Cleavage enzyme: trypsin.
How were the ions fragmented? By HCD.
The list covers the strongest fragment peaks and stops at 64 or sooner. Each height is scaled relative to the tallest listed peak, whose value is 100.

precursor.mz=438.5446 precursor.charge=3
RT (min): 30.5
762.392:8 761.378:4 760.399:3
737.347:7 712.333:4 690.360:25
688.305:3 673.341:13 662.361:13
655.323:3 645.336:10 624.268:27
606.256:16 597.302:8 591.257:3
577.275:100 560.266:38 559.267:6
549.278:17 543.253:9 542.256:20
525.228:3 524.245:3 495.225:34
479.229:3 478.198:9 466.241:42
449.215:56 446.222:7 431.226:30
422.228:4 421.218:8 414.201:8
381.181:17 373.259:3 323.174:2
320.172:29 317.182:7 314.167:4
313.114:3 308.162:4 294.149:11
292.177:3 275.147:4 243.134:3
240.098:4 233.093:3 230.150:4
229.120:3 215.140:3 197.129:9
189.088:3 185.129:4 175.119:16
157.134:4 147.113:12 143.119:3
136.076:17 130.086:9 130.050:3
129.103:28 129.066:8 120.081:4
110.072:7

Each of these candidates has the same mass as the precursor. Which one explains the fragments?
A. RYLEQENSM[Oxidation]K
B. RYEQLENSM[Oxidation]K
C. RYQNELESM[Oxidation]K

Answer: B

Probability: 0.99
Fragment matches: 129.10 [y_1-18], 130.09 [y_1-17], 136.08 [Y immonium], 147.11 [y_1], 215.14 [int(LE-28)], 230.15 [y_2-64], 243.13 [int(LE)], 292.18 [a_2], 294.15 [y_2], 317.18 [y_3-64], 320.17 [b_2], 381.18 [y_3], 421.22 [a_3], 431.23 [y_4-64], 449.22 [b_3], 478.20 [y_4-17], 495.23 [y_4], 549.28 [a_4], 559.27 [b_4-18], 560.27 [y_5-64], 577.28 [b_4], 606.26 [y_5-18], 624.27 [y_5], 662.36 [a_5], 690.36 [b_5], 737.35 [y_6]